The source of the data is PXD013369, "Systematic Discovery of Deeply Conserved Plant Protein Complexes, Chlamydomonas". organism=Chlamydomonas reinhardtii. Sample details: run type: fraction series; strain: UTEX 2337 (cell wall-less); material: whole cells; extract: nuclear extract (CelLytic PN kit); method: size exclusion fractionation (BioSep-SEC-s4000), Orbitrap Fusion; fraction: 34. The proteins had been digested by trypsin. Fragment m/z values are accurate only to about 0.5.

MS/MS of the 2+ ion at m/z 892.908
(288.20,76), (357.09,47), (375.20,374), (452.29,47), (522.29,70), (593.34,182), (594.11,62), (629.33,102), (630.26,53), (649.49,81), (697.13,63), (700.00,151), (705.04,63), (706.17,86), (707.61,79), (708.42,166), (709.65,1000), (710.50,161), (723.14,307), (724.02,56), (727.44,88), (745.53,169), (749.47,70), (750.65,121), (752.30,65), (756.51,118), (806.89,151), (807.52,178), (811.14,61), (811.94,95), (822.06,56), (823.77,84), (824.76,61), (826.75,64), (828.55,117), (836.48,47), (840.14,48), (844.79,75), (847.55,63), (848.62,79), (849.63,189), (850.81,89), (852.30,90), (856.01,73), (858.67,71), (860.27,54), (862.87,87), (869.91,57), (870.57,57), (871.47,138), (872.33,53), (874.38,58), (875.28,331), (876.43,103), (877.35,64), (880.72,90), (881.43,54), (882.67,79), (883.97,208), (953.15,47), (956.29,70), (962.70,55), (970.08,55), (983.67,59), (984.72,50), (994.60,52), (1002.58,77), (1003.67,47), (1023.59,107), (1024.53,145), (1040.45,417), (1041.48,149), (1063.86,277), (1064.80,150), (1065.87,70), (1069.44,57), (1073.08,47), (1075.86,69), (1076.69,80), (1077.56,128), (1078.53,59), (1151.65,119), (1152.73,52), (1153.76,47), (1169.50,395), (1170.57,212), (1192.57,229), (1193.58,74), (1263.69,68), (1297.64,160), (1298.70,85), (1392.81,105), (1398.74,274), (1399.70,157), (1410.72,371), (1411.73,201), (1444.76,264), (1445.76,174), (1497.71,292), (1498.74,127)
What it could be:
- TATITKEGC[Carbamidomethyl]DDAFPMK - very high, 99%
Mods: carbamidomethylation on C9
Molecular formula: C75H121N19O27S2
Calculated monoisotopic mass: 1783.8121 Da
Share of listed intensity explained: 37%
Backbone bonds with an ion: 10 of 15
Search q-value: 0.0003
Species: Chlamydomonas reinhardtii
Peak labels:
1040.45  y9
1169.50  y10
375.20  y3
1410.72  b13
1398.74  y12
1192.57  b11
1170.57  y10 iso1
883.97  precursor-H2O++
1411.73  b13 iso1
593.34  y5
745.53  b7
708.42  y6
1297.64  y11
1399.70  y12 iso1
700.00  y12++
806.89  y14++
1041.48  y9 iso1
1077.56  b10
756.51  y13++
727.44  b7-H2O
1298.70  y11 iso1
649.49  y11++
1193.58  b11 iso1
522.29  y4
1263.69  b12
1078.53  b10 iso1